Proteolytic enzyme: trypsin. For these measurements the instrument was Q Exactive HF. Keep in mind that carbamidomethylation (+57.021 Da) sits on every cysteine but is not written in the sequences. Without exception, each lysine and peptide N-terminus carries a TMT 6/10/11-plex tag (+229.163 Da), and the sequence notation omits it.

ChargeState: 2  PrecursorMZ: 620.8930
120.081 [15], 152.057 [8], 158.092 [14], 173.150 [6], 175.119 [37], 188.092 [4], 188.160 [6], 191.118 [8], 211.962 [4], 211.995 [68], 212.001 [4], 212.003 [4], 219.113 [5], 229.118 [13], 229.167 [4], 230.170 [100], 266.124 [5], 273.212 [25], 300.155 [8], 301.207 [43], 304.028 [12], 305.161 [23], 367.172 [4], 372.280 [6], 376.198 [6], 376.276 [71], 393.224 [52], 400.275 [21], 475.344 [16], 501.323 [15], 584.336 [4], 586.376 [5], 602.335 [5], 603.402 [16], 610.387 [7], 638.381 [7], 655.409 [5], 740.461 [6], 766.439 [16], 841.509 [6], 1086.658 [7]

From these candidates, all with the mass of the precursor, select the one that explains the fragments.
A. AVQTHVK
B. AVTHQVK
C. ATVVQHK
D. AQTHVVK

(B)
b and y ions matched: 6 for A, 10 for B, 4 for C and 4 for D.

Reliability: near certain
Peak identities:
ion	m/z
cleaved tag	230.170
a1	273.212
b1	301.207
int(THQ)	367.172
a2	372.280
y1	376.276
b2	400.275
y2	475.344
b3	501.323
y3-NH3	586.376
y3	603.402
a4	610.387
b4	638.381
y4	740.461
b5	766.439
y5	841.509